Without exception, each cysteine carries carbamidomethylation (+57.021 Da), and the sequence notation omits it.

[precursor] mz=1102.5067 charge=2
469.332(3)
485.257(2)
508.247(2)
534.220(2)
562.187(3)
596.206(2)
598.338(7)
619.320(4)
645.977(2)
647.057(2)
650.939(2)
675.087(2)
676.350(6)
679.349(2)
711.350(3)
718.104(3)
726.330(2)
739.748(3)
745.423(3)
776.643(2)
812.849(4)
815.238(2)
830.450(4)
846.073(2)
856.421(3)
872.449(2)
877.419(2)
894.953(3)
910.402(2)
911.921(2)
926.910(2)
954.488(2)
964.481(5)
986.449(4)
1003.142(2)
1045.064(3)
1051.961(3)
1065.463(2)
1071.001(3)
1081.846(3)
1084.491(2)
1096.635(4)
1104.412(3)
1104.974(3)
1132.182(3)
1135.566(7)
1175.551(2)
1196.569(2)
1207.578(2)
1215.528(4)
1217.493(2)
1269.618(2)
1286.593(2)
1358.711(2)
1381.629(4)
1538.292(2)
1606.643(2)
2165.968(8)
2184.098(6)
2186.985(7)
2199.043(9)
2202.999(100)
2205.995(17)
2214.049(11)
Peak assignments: 598.338 [b5], 676.350 [y6], 986.449 [y8], 619.320 [y5], 1381.629 [b11], 1215.528 [y10], 745.423 [b6], 1606.643 [y13], 485.257 [b4]
Peptide: EIIEIFDEDNYM(+15.99)GPTM(+15.99)VR
Chance of being right: 90%
Lower-ranked matches: none in contention
Modifications: oxidation on M12 and oxidation on M16
Calculated monoisotopic mass: 2202.9813 Da
Share of listed intensity explained: 11%
Bond coverage: 8 of 17
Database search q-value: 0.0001
Measured neutral mass: 2202.999 Da
Order taken from the database: E1-E4, D7-E8, D9-N10, P14-R18

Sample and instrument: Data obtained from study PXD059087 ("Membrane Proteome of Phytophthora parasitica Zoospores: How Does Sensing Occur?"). The sample is from Phytophthora nicotianae. The study asks which membrane proteins of Phytophthora parasitica zoospores could mediate environmental sensing, and whether they are polarized between flagella and cell body. Flagella and cell bodies were separated by vortexing, enriched for membrane proteins, gel-fractionated into bands and analysed by label-free LC-MS/MS in four biological replicates per fraction. Experimental condition: material: zoospore flagella membrane fraction; time: zoospore stage; medium: V8 liquid medium, then 2% water agar for 7 days, zoospores released in water; extract: membrane-enriched (Mem-PER), SDS-PAGE gel band in-gel tryptic digest. Protein digestion was performed with trypsin. MS instrument: timsTOF Pro.